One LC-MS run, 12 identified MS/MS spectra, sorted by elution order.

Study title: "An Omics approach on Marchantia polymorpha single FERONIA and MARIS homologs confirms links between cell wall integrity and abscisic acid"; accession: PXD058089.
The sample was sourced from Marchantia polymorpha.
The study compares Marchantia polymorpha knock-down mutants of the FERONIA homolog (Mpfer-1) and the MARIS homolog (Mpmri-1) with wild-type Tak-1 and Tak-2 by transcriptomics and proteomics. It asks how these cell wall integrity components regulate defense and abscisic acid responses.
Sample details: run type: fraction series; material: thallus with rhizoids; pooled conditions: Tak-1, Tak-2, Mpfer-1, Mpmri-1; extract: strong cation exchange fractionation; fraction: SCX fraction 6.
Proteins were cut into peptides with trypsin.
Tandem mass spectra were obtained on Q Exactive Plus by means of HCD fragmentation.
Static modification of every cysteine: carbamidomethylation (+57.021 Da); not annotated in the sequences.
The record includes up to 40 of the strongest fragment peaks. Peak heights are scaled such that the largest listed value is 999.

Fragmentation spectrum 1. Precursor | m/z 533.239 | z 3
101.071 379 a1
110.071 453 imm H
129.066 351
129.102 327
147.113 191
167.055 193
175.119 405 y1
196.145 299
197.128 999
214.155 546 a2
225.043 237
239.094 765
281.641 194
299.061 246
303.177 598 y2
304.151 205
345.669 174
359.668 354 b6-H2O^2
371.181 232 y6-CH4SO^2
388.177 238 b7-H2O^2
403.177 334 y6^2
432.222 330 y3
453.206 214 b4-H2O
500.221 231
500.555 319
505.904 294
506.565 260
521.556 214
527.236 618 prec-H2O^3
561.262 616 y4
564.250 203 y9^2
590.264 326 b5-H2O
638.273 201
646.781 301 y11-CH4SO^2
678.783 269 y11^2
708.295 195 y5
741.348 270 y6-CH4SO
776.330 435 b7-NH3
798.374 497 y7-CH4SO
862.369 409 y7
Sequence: QINDHQGPM(ox)EEQR - 99%
Monoisotopic mass: 1596.6951 Da
Taxon: Marchantia polymorpha
Precursor neutral mass: 1596.695 Da

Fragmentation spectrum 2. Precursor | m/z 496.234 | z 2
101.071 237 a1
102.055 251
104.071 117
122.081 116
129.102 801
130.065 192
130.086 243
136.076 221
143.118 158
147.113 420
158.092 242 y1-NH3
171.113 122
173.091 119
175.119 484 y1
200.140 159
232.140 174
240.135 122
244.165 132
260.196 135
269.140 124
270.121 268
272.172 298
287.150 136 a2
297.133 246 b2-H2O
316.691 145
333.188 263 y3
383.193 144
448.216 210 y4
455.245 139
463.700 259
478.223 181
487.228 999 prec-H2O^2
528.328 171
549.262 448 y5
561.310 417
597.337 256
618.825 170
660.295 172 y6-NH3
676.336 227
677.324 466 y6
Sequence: QWQTDSAR - 99%
Monoisotopic mass: 990.4519 Da
Precursor neutral mass: 990.453 Da

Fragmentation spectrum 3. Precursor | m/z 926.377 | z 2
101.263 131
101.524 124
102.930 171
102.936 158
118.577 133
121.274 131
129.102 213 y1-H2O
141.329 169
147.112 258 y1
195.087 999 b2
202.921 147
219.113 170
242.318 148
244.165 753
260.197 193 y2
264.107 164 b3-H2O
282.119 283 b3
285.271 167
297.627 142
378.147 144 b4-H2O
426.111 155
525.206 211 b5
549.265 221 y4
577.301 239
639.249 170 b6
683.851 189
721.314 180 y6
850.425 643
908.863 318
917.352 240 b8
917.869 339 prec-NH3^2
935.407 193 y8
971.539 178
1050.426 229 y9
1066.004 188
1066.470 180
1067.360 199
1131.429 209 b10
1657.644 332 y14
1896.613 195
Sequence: GHSNENYDDVGDECLK - 99%
Monoisotopic mass: 1850.7377 Da
Taxon: Marchantia polymorpha
Precursor neutral mass: 1850.739 Da

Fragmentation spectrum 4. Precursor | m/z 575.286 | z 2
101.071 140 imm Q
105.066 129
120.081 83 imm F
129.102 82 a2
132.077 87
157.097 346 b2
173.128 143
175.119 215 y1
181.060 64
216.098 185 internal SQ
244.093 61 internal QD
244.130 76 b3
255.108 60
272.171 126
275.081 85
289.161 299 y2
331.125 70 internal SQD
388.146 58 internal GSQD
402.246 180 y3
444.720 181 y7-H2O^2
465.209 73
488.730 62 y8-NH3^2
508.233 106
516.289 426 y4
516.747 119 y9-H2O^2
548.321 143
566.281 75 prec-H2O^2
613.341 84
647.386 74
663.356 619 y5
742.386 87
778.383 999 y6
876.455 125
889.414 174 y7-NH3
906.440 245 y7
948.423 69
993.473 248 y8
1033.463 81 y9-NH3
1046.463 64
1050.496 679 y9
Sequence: VGSQDFNINR - 99%
Monoisotopic mass: 1148.5574 Da
Precursor neutral mass: 1148.557 Da

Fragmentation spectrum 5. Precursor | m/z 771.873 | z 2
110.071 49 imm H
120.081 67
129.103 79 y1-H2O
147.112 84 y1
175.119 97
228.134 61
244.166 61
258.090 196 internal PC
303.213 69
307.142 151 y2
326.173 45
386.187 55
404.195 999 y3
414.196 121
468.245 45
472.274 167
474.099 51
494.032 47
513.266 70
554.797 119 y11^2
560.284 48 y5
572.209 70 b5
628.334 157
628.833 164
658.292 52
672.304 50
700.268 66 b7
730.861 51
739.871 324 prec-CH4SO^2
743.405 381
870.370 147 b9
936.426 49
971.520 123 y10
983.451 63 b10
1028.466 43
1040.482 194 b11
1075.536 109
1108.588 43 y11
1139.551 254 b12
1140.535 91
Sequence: DAM(ox)THGAAVLGVPCK - 99%
Monoisotopic mass: 1541.7330 Da
Precursor neutral mass: 1541.731 Da

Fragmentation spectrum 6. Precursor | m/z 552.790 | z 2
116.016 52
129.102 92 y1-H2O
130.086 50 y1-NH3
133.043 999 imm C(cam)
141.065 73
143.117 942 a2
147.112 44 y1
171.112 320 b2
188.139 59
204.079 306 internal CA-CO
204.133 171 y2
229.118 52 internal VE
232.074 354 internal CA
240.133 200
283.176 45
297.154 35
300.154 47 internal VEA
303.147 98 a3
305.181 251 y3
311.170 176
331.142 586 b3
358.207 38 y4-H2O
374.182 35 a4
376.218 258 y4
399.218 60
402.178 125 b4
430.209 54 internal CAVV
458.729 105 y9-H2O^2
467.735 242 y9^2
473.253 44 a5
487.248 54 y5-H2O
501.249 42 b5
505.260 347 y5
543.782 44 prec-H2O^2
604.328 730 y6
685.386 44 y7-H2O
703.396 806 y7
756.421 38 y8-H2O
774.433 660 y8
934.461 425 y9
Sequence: GLCAVVEATGK - 99%
Monoisotopic mass: 1103.5645 Da
Taxon: Marchantia polymorpha
Precursor neutral mass: 1103.565 Da

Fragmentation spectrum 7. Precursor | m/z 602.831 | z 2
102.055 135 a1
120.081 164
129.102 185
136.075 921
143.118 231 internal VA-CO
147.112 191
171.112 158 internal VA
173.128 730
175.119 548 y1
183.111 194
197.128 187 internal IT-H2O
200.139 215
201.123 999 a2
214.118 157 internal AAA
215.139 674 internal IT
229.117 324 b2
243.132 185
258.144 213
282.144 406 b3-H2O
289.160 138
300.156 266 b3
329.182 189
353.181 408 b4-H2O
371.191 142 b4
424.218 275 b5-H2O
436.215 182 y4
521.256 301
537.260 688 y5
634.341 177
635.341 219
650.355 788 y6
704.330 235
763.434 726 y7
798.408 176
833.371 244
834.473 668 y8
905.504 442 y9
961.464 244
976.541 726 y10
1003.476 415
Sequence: EVAAALITSSSR - 99%
Monoisotopic mass: 1203.6459 Da
Taxon: Marchantia polymorpha
Precursor neutral mass: 1203.647 Da

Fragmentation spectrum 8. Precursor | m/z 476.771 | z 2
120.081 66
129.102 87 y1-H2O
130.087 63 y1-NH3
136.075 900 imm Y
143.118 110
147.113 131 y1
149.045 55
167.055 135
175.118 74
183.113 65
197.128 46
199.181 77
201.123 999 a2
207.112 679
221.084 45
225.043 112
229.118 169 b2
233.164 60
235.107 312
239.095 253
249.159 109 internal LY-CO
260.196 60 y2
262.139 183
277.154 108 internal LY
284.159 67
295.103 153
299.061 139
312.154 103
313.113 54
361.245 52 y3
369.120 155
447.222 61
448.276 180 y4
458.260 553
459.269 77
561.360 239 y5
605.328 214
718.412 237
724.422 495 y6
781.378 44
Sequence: DLYLSTIK - 99%
Monoisotopic mass: 951.5277 Da
Taxon: Marchantia polymorpha
Precursor neutral mass: 951.527 Da

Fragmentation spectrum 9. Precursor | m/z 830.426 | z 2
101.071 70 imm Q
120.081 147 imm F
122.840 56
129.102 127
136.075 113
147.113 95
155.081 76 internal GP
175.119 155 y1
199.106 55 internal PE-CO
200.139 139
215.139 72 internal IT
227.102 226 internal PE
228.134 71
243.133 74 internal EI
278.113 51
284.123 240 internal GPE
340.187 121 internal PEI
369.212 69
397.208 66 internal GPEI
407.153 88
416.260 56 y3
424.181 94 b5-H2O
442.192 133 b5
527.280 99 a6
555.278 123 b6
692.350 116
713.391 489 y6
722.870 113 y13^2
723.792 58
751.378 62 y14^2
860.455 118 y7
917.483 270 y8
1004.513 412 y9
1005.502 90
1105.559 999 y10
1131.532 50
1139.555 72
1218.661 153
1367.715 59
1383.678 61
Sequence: SAGPEITSGFPAELQR - 90%
Monoisotopic mass: 1658.8264 Da
Precursor neutral mass: 1658.837 Da

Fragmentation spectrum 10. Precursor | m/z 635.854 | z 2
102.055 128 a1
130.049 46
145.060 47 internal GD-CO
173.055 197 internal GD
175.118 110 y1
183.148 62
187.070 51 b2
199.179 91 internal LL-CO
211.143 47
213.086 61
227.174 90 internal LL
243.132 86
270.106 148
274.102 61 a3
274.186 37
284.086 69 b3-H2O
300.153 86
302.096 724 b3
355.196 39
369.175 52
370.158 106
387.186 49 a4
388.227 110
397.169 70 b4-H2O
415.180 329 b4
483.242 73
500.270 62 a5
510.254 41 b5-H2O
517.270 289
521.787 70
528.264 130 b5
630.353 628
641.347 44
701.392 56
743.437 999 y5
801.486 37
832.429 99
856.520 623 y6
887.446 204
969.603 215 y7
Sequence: EGDLLRKFHR - 95%
Monoisotopic mass: 1269.6942 Da
Precursor neutral mass: 1269.693 Da

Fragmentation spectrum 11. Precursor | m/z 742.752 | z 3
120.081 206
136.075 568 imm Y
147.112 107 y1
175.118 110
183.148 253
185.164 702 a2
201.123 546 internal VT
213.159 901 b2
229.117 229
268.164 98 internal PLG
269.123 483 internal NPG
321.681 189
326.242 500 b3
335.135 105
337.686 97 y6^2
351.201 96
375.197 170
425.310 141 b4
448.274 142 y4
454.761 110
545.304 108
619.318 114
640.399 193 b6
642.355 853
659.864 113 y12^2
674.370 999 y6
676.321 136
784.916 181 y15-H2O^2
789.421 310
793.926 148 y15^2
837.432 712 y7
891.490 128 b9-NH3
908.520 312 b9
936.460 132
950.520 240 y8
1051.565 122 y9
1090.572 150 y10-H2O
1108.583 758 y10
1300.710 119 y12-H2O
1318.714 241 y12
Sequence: VLLVTNPGNPLGTLYPESTLK - 99%
Monoisotopic mass: 2225.2307 Da
Precursor neutral mass: 2225.234 Da

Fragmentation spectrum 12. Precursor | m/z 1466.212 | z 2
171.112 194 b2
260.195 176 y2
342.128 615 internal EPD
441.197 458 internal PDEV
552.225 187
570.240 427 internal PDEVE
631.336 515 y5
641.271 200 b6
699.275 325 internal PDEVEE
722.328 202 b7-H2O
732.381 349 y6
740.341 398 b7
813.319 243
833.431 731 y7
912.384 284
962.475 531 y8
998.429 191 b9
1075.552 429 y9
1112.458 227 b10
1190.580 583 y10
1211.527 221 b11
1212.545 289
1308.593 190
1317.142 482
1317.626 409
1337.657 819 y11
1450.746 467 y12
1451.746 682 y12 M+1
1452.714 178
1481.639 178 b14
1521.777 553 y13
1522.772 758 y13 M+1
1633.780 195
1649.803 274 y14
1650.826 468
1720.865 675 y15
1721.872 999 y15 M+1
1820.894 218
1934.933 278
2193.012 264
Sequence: GLEPDEVEENVAQALFDLETTNQELK - 99%
Monoisotopic mass: 2930.4033 Da
Precursor neutral mass: 2930.409 Da